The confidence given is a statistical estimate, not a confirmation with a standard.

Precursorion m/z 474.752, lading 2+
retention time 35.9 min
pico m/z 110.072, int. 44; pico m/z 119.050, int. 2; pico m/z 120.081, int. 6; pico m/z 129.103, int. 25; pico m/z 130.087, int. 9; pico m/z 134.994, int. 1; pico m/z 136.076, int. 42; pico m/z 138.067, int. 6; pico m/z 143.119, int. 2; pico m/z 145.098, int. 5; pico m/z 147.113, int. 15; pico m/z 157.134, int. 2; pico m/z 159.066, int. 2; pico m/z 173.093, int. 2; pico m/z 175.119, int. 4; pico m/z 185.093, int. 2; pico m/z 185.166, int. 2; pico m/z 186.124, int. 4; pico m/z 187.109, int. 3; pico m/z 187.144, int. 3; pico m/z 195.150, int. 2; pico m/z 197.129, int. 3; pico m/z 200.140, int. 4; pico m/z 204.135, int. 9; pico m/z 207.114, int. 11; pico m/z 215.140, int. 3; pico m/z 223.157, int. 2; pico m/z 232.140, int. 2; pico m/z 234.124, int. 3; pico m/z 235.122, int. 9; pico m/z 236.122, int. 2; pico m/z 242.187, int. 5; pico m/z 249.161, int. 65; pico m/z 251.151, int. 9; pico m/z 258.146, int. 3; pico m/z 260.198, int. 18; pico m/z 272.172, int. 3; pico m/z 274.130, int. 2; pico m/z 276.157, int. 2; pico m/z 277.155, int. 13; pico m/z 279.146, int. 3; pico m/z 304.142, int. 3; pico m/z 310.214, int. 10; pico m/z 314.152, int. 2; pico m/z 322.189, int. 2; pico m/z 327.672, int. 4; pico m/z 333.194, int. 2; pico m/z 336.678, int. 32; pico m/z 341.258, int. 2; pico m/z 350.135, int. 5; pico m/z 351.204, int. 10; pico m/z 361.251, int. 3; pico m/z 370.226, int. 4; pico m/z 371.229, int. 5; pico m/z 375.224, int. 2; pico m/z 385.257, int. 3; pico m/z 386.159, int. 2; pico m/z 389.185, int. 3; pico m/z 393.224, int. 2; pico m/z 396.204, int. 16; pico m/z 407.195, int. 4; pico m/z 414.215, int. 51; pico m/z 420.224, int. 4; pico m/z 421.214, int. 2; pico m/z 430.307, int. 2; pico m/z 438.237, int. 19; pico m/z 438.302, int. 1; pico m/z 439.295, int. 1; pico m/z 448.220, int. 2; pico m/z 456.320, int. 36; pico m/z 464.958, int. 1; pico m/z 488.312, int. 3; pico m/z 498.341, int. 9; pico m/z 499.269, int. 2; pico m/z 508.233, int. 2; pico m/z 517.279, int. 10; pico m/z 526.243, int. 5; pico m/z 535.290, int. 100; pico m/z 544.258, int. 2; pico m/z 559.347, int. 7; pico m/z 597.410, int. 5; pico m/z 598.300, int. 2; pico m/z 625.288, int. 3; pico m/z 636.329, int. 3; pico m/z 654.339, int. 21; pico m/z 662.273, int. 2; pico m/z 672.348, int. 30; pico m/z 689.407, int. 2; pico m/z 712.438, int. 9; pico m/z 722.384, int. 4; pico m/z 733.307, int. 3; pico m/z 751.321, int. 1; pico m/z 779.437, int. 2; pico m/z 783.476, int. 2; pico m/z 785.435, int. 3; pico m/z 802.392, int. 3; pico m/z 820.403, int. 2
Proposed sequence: YLHPSFGK (confidence 0.99)
Molecular formula: C46H65N11O11 | Calculated mass: 947.4865 Da | Explained intensity: 69% | Bonds covered: 7 of 7 | From protein: Toll-like receptor 5 (TLR5, O60602) | Protein's organism: Homo sapiens | Observed mass: 947.489 Da | Order not shown by the fragments: none
Identified fragments: 147.113 is y1 | 204.135 is y2 | 351.204 is y3 | 438.237 is y4 | 535.290 is y5 | 672.348 is y6 | 336.678 is y6++ | 785.435 is y7 | 393.224 is y7++ | 277.155 is b2 | 414.215 is b3 | 598.300 is b5 | 802.392 is b7 | 129.103 is y1-H2O | 130.087 is y1-NH3 | 186.124 is y2-H2O | 187.109 is y2-NH3 | 333.194 is y3-H2O | 420.224 is y4-H2O | 421.214 is y4-NH3 | 517.279 is y5-H2O | 654.339 is y6-H2O | 327.672 is y6-H2O++ | 396.204 is b3-H2O | 249.161 is a2 | 185.093 is internal-PS | 223.157 is internal-LH-CO | 235.122 is internal-HP | 251.151 is internal-LH | 389.185 is internal-PSFG | 110.072 is immonium H | 120.081 is immonium F | 136.076 is immonium Y

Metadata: The sample material stems from Homo sapiens. Ions fragmented via HCD.